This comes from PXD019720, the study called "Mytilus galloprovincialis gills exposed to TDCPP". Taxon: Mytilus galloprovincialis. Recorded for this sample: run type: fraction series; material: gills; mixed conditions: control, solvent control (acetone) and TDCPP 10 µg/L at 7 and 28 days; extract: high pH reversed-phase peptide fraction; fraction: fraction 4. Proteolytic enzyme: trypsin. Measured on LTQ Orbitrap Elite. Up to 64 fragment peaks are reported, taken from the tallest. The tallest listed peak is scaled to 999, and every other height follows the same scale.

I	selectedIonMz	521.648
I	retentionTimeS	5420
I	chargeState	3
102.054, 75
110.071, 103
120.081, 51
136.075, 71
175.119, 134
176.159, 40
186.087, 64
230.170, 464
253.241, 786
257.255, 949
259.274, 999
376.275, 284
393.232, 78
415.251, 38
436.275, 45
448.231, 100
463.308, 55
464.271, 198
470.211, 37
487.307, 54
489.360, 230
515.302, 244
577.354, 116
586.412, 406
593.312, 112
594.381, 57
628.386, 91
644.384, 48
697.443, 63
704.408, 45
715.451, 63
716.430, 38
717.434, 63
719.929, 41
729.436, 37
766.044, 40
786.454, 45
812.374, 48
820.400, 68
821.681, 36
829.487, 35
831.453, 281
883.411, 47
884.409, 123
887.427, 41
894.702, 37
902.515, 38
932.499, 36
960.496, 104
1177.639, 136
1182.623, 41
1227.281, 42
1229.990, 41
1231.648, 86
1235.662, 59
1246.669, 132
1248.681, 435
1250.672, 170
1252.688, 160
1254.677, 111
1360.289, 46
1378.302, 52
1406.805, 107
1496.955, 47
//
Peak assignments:
376.275 → y1
489.360 → y2
586.412 → y3
715.451 → y4
393.232 → b1
464.271 → b2
577.354 → b3
697.443 → y4-18
716.430 → b4-17
831.453 → b5-17
960.496 → b6-17
436.275 → a2
102.054 → E immonium
136.075 → Y immonium
230.170 → cleaved tag
Candidates, best first: {"(+229.16)-YALRDEPLK(+229.16)": "99%"}
Theoretical neutral mass: 1561.9234 Da
Matched intensity: 28%
Bond coverage: 7 of 8
Protein: Collagen, type VI, alpha (MGAL_10B022863, A0A8B6H779)
Residues: 4876-4884
Neutral mass: 1561.922 Da
Residues whose order the peaks leave open: R4-D5